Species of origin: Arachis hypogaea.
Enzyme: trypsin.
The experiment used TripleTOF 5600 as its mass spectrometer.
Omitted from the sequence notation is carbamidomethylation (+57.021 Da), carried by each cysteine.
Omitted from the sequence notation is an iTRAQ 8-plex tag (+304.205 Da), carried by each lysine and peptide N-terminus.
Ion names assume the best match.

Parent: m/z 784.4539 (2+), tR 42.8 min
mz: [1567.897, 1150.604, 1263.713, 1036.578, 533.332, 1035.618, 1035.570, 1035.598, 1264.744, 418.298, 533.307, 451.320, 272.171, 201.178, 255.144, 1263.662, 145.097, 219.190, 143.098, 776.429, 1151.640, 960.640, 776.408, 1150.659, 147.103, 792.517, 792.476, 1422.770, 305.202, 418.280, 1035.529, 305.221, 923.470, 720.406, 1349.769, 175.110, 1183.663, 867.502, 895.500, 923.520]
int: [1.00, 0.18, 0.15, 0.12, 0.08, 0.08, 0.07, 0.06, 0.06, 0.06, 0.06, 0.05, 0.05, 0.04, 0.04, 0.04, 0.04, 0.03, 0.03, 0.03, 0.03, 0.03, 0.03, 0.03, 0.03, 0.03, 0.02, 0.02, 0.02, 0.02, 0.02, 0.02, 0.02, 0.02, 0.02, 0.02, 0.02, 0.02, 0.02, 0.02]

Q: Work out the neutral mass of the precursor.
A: 1566.893 Da [(m/z − 1.00728) × 2].

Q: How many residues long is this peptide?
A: 11 residues in total.

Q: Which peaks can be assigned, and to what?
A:
- y2-NH3, 255.144
- y2, 272.171
- b1, 418.298
- b2, 533.332
- b5, 776.408
- y6, 792.476
- b6, 923.470
- y9, 1035.570
- b7, 1036.578
- y10, 1150.604

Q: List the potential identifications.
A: {"IDGGEFLFLPR": "99%"}

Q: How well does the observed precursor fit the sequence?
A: By calculation the m/z is 784.4429, which means an error of +14.0 ppm.

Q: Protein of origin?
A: UBA domain-containing protein (Ahy_B03g061739, A0A444ZRV1), residues 379 to 389 (not unique: other genes encoding it, 1).

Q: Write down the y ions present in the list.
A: y2, y6, y9 and y10.

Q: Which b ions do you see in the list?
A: b1, b2, b5, b6 and b7.